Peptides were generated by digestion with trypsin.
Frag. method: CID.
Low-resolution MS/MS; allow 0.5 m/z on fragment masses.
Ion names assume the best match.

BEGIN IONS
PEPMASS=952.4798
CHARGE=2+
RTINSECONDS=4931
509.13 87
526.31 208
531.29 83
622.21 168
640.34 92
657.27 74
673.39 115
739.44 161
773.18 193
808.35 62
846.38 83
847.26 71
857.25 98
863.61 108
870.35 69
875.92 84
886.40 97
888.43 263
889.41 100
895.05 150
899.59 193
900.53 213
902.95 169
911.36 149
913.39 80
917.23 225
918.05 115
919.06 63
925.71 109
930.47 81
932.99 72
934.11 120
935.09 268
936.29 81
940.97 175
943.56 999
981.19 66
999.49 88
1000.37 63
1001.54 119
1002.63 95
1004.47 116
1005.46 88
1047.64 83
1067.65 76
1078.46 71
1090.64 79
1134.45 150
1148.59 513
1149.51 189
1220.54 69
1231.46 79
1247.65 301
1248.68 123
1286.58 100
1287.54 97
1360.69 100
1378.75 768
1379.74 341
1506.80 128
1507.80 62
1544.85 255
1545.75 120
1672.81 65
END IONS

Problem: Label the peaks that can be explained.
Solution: y5 at 531.29, y8 +DEI at 888.43, y9 +I at 1001.54, y10 +F at 1148.59, y11 +V at 1247.65, y12 +I at 1360.69, y14 +PS at 1544.85, y14²⁺ at 773.18, y15²⁺ +A at 808.35, b6 at 657.27, b15 at 1672.81, y8-H2O at 870.35, b5-H2O at 526.31, b6-NH3 at 640.34, b7-NH3 at 739.44, b8-NH3 at 886.40, b9-NH3 at 999.49, p-H2O²⁺ at 943.56, y8 M+1 at 889.41, b9-NH3 M+1 at 1000.37, y9 M+1 at 1002.63, y10 M+1 at 1149.51, y11 M+1 at 1248.68, y14 M+1 at 1545.75

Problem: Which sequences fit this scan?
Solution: QC[Carbamidomethyl]APSIVFIDEIDAIGR
Assignment confidence: 0.99

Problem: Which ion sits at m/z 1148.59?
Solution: m/z 1148.59 is due to y10, that is, the last 10 residues (FIDEIDAIGR), charge 1+.

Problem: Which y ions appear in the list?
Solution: y5, y8, y9, y10, y11, y12, y14 and y15.

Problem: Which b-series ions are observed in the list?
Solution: b6 and b15.

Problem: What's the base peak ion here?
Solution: m/z 943.56 is identified as p-H2O²⁺, representing the whole peptide after loss of water.